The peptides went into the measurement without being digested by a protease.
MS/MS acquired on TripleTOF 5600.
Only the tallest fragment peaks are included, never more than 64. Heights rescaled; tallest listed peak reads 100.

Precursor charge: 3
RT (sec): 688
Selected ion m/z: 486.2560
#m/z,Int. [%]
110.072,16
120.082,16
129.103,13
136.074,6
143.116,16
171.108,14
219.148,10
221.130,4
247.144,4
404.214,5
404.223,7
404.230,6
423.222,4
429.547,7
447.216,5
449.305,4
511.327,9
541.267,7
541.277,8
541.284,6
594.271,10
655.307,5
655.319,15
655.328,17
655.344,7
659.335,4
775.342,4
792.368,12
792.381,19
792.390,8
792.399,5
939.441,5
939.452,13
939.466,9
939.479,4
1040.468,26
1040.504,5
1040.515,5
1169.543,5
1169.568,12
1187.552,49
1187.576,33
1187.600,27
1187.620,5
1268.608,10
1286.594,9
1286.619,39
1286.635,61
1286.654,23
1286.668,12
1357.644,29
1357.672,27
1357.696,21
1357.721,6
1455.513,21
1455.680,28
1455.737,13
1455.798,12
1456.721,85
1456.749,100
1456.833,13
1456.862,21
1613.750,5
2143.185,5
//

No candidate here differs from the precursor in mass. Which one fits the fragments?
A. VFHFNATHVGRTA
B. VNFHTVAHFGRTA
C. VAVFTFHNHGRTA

VAVFTFHNHGRTA, listed as C. b and y ions matched to peaks: 3 for A, 2 for B and 9 for C.

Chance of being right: 0.99
Identified fragments: [(404.223, "y4"), (541.284, "y5"), (655.328, "y6"), (792.390, "y7"), (939.452, "y8"), (1040.504, "y9"), (1187.576, "y10"), (1286.635, "y11"), (1357.672, "y12"), (1169.568, "y10-H2O"), (1268.608, "y11-H2O"), (143.116, "a2"), (1456.749, "prec"), (110.072, "imm H"), (120.082, "imm F")]